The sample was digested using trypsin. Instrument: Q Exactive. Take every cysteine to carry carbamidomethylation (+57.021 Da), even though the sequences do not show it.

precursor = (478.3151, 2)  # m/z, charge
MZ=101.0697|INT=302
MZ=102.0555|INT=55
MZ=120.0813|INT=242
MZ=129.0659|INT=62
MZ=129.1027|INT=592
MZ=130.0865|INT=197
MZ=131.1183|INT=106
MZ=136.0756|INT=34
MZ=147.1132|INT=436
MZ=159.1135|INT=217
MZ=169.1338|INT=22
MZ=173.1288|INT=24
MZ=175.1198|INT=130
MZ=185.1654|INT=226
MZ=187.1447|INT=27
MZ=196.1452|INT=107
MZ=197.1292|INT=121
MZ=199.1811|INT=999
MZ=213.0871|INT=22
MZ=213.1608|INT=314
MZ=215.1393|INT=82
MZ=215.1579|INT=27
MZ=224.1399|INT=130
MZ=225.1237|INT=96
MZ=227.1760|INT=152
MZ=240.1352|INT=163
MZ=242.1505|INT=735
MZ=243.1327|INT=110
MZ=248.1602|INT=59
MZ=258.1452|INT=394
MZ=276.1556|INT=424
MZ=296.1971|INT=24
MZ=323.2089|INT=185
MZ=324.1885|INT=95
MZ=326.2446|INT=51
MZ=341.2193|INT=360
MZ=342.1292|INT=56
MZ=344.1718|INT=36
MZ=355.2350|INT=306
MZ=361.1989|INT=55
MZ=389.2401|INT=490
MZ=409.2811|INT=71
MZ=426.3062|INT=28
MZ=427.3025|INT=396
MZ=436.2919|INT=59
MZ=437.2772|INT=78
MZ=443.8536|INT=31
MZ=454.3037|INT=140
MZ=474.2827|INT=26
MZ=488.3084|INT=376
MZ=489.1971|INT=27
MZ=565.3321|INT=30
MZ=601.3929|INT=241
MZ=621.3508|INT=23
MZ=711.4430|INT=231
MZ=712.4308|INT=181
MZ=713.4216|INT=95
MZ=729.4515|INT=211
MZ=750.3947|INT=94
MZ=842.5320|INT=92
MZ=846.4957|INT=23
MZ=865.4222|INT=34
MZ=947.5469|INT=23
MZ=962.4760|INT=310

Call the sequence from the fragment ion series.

With a charge of 2+, the precursor at m/z 478.3151 amounts to 954.616 Da as a neutral molecule.

Reading the y ions from the C-terminus, with water plus a proton (19.018) as the start:
y1 147.1132: +128.0954 = K
y2 276.1556: +129.0424 = E
y3 389.2401: +113.0845 = L/I
y4 488.3084: +99.0683 = V
y5 601.3929: +113.0845 = L/I
y6 729.4515: +128.0586 = Q
y7 842.5320: +113.0805 = L/I
Taking the last y ion from MH+ leaves 113.09 = L/I

b ladder, read from the N-terminal end, beginning with a proton (1.007):
b2 227.1760: +226.1687 = a gap consistent with L/I + L/I
b3 355.2350: +128.0590 = Q

The matched sequence, ILQIVIEK, has a theoretical mass of 954.611 Da. The ladders do not distinguish L from I.

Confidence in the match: almost certain, 99%
Identified fragments:
101.0697  Imm-Q
102.0555  Imm-E
129.1027  y1-H2O
130.0865  y1-NH3
147.1132  y1
185.1654  internal-IV-CO
199.1811  a2
213.1608  internal-IV
225.1237  internal-IE-H2O
227.1760  b2
242.1505  internal-LQ
243.1327  internal-IE
258.1452  y2-H2O
276.1556  y2
326.2446  internal-IVI
341.2193  internal-QIV
355.2350  b3
389.2401  y3
454.3037  internal-LQIV
488.3084  y4
601.3929  y5
711.4430  y6-H2O
712.4308  y6-NH3
729.4515  y6
842.5320  y7
Likely also present: LTEKPDEFIWR, charge 3, m/z 478.59; its peaks: y1 175.1198, b2 215.1393, y2 361.1989, y3 474.2827, y4 621.3508, y5 750.3947, y6 865.4222, y7 962.4760